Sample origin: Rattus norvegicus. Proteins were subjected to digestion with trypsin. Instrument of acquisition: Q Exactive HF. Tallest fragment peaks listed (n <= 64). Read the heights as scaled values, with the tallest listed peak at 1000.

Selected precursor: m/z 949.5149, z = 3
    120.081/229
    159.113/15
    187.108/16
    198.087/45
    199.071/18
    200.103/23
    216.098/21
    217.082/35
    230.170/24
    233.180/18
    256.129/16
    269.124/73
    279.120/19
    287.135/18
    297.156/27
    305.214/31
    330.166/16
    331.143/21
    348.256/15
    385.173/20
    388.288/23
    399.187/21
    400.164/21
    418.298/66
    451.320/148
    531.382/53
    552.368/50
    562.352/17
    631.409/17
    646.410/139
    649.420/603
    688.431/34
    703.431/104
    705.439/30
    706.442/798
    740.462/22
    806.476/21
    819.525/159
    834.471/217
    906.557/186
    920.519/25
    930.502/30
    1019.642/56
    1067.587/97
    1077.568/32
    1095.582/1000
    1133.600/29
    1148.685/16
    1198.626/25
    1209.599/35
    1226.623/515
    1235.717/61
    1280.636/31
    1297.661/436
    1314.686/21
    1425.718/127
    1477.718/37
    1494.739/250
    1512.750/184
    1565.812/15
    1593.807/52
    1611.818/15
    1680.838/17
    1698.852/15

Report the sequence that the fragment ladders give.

At charge 3+, a precursor m/z of 949.5149 gives a neutral mass of 2845.523 Da.

y ions: C-terminus first, starting mass water plus a proton (19.018):
y1 451.320: +432.302 = K(+304.21)
y2 552.368: +101.048 = T
y3 649.420: +97.052 = P
y4 706.442: +57.022 = G
y5 819.525: +113.083 = L/I
y6 906.557: +87.032 = S
y7 1019.642: +113.085 = L/I
y8 1148.685: +129.043 = E
y9 1235.717: +87.032 = S
How far from the last y ion to MH+? 1610.81 = a gap of unknown composition

b ions: N-terminus first, starting mass one proton (1.007):
b1 418.298: +417.291 = L/I with the terminal +304.21
b2 531.382: +113.084 = L/I
b3 646.410: +115.028 = D
b4 703.431: +57.021 = G
b5 834.471: +131.040 = M
b7 1095.582: +261.111 = a gap (could be F + N, in either order)
b8 1226.623: +131.041 = M
b9 1297.661: +71.038 = A
b10 1425.718: +128.057 = Q
b11 1512.750: +87.032 = S
b12 1611.818: +99.068 = V
b13 1698.852: +87.034 = S

The steps fix (+304.21)-LLDGM{261.111}MAQSVSELSLGPTK(+304.21), where a mass stands for residues that they leave open. L stands for leucine or isoleucine, which have the same mass.

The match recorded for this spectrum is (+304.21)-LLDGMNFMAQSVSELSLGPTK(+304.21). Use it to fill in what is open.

NF accounts for the 261.111 gap (calc. 261.111).
Calculated mass 2845.521 Da; observed 2845.523 Da.

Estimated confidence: 0.99
Assigned peaks: 120.081 imm(F); 159.113 int. SV-CO; 187.108 int. SV; 198.087 int. QS-H2O; 199.071 int. SE-H2O; 200.103 int. AQ; 216.098 int. QS; 217.082 int. SE; 256.129 int. GPT; 269.124 int. AQS-H2O; 287.135 int. AQS; 305.214 tag ion; 330.166 int. SEL; 331.143 int. MAQ; 418.298 b1; 451.320 y1; 531.382 b2; 552.368 y2; 631.409 y3-H2O; 646.410 b3; 649.420 y3; 688.431 y4-H2O; 703.431 b4; 706.442 y4; 806.476 a5; 819.525 y5; 834.471 b5; 906.557 y6; 930.502 b6-H2O; 1019.642 y7; 1067.587 a7; 1077.568 b7-H2O; 1095.582 b7; 1148.685 y8; 1198.626 a8; 1209.599 b8-NH3; 1226.623 b8; 1235.717 y9; 1280.636 b9-NH3; 1297.661 b9; 1425.718 b10; 1494.739 b11-H2O; 1512.750 b11; 1593.807 b12-H2O; 1611.818 b12; 1680.838 b13-H2O; 1698.852 b13